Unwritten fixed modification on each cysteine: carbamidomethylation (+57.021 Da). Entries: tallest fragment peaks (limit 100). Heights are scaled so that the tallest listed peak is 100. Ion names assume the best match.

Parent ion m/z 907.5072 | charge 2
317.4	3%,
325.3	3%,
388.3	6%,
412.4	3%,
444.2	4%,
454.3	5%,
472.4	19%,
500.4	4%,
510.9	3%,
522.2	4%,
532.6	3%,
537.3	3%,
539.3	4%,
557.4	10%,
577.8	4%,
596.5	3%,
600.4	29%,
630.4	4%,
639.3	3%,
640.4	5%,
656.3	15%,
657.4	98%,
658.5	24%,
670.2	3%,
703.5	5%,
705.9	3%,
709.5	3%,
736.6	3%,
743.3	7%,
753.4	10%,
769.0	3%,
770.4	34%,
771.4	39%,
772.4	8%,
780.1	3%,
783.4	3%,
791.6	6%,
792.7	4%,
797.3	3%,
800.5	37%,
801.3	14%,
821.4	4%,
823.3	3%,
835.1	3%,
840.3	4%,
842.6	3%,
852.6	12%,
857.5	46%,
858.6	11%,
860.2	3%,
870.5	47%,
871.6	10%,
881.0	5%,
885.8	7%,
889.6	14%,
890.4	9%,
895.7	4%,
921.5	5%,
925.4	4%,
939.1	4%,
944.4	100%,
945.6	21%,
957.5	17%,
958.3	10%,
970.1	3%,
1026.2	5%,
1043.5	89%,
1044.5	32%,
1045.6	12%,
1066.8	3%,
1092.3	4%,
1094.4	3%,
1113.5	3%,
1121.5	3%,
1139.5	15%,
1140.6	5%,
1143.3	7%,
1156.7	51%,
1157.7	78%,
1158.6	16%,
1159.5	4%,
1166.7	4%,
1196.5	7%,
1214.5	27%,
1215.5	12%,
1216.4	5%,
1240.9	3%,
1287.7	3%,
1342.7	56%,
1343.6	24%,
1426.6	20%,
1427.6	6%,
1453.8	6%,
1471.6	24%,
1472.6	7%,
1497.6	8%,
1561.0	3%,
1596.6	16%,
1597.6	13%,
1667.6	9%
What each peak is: y10 (944.4) | y7 (657.4) | y11 (1043.5) | b10 (1157.7) | y13 (1342.7) | y12 (1156.7) | b7 (870.5) | y9 (857.5) | b6 (771.4) | y15(2+) (800.5) | y8 (770.4) | y6 (600.4) | b11 (1214.5) | y14 (1471.6) | y13+i (1343.6) | b13 (1426.6) | b4 (472.4) | b8 (957.5) | b10+i (1158.6) | b15 (1596.6) | b10-H2O or y12-NH3 (1139.5) | b12(2+) (656.3) | b15+i (1597.6) | b7-H2O (852.6) | b11+i (1215.5) | y9+i (858.6) | b7+i (871.6) | b6-H2O or y8-NH3 (753.4) | b16 (1667.6) | b6+i (772.4) | b14 (1497.6) | a6 (743.3) | y14+i (1472.6) | b11-H2O (1196.5) | y4 (388.3) | y14-H2O (1453.8) | b13+i (1427.6) | b4-H2O (454.3) | a4 (444.2) | a5 (630.4) | y9-NH3 (840.3) | b3-H2O (325.3) | y7-H2O (639.3) | a7 (842.6)
Proposed peptide: TLKEWIVSSLGPDAVAK
Estimated confidence: 99%
Alternative assignments: none
Formula: C83H136N20O25; Error: +0.7 ppm; Matched intensity: 76%; Precursor neutral mass: 1813.000 Da; Order not fixed by the main ion series: T1-L2

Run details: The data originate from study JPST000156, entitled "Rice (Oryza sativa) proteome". The sample analysed here came from Oryza sativa. Shotgun proteogenomics of undifferentiated cultured rice cells to build a proteome database that maps peptides to the rice genome and finds novel gene features. Tryptic digests were analysed unfractionated or after strong cation exchange or isoelectric focusing fractionation. Experimental condition: material: undifferentiated cultured cells; extract: tryptic digest. enzyme=trypsin. Acquisition instrument: LTQ Orbitrap. The fragment scans are low resolution (about ±0.5 m/z).